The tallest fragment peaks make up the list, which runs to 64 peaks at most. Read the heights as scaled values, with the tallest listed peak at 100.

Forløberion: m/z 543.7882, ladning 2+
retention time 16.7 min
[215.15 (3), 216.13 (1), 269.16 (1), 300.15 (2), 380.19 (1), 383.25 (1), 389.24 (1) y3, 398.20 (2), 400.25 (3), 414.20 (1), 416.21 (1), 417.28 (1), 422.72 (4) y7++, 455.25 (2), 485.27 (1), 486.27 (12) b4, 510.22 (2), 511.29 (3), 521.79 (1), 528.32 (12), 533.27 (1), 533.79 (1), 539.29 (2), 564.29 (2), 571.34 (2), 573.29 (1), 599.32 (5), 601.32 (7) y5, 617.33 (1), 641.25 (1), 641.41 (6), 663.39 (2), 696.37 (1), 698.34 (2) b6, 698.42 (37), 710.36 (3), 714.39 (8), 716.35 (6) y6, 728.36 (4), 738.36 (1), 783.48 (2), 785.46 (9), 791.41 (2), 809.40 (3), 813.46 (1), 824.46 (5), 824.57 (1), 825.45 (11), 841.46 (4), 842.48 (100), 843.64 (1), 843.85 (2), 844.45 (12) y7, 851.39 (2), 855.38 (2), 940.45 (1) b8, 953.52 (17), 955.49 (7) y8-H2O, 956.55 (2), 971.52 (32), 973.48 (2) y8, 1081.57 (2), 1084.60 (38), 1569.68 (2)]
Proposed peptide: LEKDPDLEK
Probability: 90%
Mods: none
Calculated mass: 1085.5605 Da
Explained intensity: 13%
Bonds covered: 6 of 8
From protein: Envoplakin (EVPL, Q92817)
Residues: 1468-1476
Taxon: Homo sapiens
Precursor neutral mass: 1085.562 Da
Further peaks fit a co-eluting peptide: LEGSGLQRPK, charge 2, m/z 542.81; its peaks: y5 641.41, y7 785.46, b8 841.46, y9 971.52

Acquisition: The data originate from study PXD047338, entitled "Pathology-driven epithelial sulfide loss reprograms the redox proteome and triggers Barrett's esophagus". organism=Homo sapiens. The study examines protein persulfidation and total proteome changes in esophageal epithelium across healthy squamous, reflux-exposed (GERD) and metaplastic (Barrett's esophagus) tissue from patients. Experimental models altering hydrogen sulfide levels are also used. Conditions of this sample: material: esophageal biopsy. Digestion protease: trypsin. These spectra were measured on timsTOF Pro 2.